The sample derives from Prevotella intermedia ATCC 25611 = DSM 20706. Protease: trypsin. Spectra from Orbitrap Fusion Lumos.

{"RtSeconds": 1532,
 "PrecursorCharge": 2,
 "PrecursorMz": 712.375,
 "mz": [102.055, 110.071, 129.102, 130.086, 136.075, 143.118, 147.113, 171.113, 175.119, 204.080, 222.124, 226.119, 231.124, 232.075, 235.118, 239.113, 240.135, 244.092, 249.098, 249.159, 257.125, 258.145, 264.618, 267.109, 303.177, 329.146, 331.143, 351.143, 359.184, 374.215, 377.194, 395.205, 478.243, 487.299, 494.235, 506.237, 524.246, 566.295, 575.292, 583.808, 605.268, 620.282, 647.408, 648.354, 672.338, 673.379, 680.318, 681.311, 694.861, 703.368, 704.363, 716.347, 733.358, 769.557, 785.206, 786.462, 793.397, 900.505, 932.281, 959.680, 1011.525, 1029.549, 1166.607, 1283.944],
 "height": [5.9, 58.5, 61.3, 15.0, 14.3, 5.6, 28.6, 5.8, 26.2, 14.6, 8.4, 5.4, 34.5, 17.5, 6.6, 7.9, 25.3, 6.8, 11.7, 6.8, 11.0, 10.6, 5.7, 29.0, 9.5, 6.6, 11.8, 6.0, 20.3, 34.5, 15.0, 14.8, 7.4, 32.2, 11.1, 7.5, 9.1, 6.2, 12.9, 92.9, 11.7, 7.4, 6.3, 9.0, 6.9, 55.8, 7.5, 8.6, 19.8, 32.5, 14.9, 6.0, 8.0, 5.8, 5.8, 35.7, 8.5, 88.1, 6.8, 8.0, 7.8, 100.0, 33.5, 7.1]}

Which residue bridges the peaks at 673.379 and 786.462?
gap=113.083; residue=leucine or isoleucine (L/I); residue mass=113.084

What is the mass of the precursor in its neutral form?
By the relation M = (m/z − 1.00728) × 2, M is 1422.735 Da.

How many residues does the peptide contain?
Number of residues: 11.

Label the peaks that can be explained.
y1 +R 175.119
y2 +Q 303.177
y3 +A 374.215
y4 +I 487.299
y5 +W 673.379
y6 +L 786.462
y7 +N 900.505
y8 +E 1029.549
y9 +H 1166.607
y9++ 583.808
b2 +EK 258.145
b3 +H 395.205
b4 +E 524.246
y9-NH3++ 575.292
b2-H2O 240.135
b3-H2O 377.194
b4-H2O 506.237
b5-H2O 620.282
b6-H2O 733.358
a1 102.055
precursor-H2O++ 703.368
internal-HE-CO 239.113
internal-EN 244.092
internal-HE-H2O 249.098
internal-HE 267.109
internal-HENL 494.235
imm(H) 110.071

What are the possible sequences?
EKHENLWIAQR
Confidence: 99%
Alternative assignments: none